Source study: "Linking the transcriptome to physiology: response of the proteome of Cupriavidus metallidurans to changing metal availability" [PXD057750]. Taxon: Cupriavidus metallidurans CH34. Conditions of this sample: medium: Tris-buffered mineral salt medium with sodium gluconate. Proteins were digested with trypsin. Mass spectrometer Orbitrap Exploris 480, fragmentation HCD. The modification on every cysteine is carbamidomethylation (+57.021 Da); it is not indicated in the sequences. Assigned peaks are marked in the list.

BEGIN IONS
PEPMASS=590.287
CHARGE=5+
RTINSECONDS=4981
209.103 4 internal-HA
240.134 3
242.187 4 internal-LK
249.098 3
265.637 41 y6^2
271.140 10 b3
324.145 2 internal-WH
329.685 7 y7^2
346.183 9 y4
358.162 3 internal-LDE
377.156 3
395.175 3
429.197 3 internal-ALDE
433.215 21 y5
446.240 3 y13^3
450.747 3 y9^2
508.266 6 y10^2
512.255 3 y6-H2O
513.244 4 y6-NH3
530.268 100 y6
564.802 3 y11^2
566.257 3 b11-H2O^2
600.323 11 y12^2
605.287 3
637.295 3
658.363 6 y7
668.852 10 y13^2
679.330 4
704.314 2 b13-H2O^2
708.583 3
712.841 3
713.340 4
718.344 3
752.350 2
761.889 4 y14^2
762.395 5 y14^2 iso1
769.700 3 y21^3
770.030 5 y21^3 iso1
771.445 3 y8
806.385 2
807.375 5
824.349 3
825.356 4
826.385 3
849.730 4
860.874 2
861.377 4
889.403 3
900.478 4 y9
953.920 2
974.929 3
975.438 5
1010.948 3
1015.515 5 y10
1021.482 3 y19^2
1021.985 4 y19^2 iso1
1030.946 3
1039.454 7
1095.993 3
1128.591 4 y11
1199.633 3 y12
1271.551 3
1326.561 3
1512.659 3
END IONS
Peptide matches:
  VGNIEQHQGGEFEWHALDELKPSGGGR	99%
Molecular formula: C128H191N39O42
Matched intensity: 75%
Bond coverage: 14 of 26
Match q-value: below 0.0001
Protein: ATP-dependent RNA helicase, specific for 23S rRNA (dbpA, Q1LCI3)
Species: Cupriavidus metallidurans
Precursor neutral mass: 2946.399 Da
Stretches of unproven order: V1-N3, I4-Q6, H7-Q8, G9-E13, G24-R27